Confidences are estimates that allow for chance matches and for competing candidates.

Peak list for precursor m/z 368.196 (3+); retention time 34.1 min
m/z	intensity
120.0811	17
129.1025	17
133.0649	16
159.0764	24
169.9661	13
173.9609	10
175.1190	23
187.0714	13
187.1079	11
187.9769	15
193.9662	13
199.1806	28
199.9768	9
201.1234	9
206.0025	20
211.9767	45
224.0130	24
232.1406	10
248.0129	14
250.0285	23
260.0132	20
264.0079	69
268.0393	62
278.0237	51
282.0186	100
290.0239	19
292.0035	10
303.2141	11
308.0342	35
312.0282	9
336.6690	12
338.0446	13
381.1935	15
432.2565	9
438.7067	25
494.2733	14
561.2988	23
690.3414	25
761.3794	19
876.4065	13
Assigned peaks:
175.1190,y1 +R
303.2141,y2 +K
432.2565,y3 +E
561.2988,y4 +E
690.3414,y5 +E
761.3794,y6 +A
381.1935,y6++
876.4065,y7 +D
438.7067,y7++
336.6690,y5-H2O++
199.1806,a2
Peptide call: LIDAEEEKR
P(correct): 99%
Molecular formula: C46H79N13O18; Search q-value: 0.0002

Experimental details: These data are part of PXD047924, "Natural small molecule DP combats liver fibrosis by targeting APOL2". The sample was obtained from Homo sapiens. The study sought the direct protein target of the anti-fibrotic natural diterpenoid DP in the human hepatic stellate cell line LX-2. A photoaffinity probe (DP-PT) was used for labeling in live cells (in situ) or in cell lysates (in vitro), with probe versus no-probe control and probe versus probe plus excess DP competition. Sample details: strain: LX-2; material: hepatic stellate cell lysate (in vitro labeling); comparison: 10 µM DP-PT probe versus no-probe control. Digested with trypsin. Fragment spectra were generated by HCD and measured on Q Exactive.